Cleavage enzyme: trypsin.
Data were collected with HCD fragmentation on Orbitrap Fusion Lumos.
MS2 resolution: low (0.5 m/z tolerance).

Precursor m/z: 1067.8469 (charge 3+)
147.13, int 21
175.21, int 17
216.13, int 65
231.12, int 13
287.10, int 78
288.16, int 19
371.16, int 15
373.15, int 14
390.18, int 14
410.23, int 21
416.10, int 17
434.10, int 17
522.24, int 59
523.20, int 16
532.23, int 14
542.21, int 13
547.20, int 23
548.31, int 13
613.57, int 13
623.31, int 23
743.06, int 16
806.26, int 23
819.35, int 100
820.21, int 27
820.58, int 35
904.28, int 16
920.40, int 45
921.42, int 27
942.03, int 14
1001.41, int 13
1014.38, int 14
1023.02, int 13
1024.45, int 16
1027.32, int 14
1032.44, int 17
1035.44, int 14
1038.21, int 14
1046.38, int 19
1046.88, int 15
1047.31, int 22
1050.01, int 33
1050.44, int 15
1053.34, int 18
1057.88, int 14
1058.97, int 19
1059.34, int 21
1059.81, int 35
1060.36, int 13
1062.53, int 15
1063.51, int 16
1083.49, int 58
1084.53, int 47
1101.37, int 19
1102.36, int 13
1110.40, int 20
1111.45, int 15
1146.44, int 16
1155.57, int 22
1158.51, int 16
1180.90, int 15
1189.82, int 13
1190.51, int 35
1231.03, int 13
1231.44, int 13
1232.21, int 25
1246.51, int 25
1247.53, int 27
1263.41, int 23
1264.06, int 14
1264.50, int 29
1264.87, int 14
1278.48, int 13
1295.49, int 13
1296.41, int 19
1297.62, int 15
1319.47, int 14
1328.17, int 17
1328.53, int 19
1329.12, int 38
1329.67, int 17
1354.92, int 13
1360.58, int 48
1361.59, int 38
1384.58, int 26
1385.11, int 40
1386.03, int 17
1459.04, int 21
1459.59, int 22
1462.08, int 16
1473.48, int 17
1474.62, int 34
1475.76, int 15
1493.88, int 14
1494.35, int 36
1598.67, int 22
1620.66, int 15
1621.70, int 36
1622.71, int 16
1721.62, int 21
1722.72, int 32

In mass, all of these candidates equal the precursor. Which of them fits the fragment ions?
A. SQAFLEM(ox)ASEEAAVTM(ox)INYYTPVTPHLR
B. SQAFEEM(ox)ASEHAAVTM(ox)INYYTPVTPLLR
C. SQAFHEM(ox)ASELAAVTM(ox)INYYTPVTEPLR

A. How many b and y ions match? 24 for A, 11 for B and 10 for C.

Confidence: 0.99
Peak assignments:
- y7, 819.35
- b3, 287.10
- b2, 216.13
- y4, 522.24
- y9, 1083.49
- y11, 1360.58
- y9 13C, 1084.53
- y8, 920.40
- y24++, 1385.11
- y11 13C, 1361.59
- y21++, 1190.51
- b19++, 1059.81
- y7 13C, 820.21
- y10, 1246.51
- y22++, 1263.41
- y5, 623.31
- b7-NH3, 806.26
- b5, 547.20
- y7++, 410.23
- b10, 1110.40
- y18++, 1046.38
- y2, 288.16
- y23++, 1328.53
- b4, 434.10
- b4-H2O, 416.10
- y4 13C, 523.20
- b10 13C, 1111.45
- y13, 1620.66
- y26++, 1493.88
- b22-H2O++, 1231.44
- y9++, 542.21